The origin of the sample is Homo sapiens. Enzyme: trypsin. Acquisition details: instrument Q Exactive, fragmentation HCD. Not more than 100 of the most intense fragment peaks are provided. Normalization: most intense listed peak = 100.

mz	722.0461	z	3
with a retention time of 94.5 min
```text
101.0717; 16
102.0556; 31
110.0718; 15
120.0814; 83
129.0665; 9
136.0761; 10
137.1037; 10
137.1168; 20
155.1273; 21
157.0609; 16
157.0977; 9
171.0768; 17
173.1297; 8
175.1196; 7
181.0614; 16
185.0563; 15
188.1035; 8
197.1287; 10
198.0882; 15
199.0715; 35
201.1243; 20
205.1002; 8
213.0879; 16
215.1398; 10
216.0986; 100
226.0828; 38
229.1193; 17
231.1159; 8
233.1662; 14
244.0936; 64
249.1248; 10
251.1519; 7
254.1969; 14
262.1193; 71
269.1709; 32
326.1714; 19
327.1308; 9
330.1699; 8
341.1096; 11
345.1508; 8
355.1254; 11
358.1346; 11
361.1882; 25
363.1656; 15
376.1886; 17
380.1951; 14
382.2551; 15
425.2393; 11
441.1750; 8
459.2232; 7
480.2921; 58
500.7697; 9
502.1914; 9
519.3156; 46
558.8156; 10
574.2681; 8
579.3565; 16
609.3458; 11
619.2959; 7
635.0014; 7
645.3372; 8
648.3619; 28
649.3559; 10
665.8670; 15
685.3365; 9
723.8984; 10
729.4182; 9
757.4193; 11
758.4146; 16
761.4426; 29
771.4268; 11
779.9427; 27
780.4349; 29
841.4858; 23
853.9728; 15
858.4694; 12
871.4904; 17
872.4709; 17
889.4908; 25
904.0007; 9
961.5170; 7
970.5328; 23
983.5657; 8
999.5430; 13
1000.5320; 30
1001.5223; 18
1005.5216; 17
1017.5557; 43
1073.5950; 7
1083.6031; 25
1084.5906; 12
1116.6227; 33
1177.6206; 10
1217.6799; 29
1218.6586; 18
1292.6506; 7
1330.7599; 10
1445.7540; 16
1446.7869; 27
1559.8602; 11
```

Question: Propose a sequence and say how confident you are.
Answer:
#1 NENTFLDLTVQQIEHLNK(+8), almost certain, 99%

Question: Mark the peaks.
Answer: 101.0717 (immonium Q), 102.0556 (immonium E), 110.0718 (immonium H), 120.0814 (immonium F), 137.1168 (y_1-H2O), 155.1273 (y_1), 173.1297 (internal-TV-CO), 197.1287 (internal-LT-H2O), 201.1243 (internal-TV), 215.1398 (internal-LT), 216.0986 (a_2), 226.0828 (b_2-H2O), 229.1193 (internal-LD), 231.1159 (internal-TF-H2O), 244.0936 (b_2), 249.1248 (internal-TF), 251.1519 (internal-HL), 269.1709 (y_2), 330.1699 (internal-DLT), 341.1096 (b_3-NH3), 358.1346 (b_3), 363.1656 (internal-NTF), 376.1886 (internal-FLD), 380.1951 (internal-IEH), 382.2551 (y_3), 441.1750 (b_4-H2O), 500.7697 (y_8-NH3++), 519.3156 (y_4), 558.8156 (y_9++), 609.3458 (y_10++), 648.3619 (y_5), 761.4426 (y_6), 771.4268 (y_13-NH3++), 779.9427 (y_13++), 871.4904 (y_7-H2O), 872.4709 (y_7-NH3), 889.4908 (y_7), 904.0007 (y_15++), 999.5430 (y_8-H2O), 1000.5320 (y_8-NH3), 1017.5557 (y_8), 1116.6227 (y_9), 1217.6799 (y_10), 1330.7599 (y_11)

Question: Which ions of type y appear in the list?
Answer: y1, y2, y3, y4, y5, y6, y7, y8, y9, y10, y11, y13 and y15.

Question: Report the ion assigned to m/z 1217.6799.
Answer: At m/z 1217.6799 the ion is y_10, which denotes the last 10 residues (TVQQIEHLNK), charge 1+.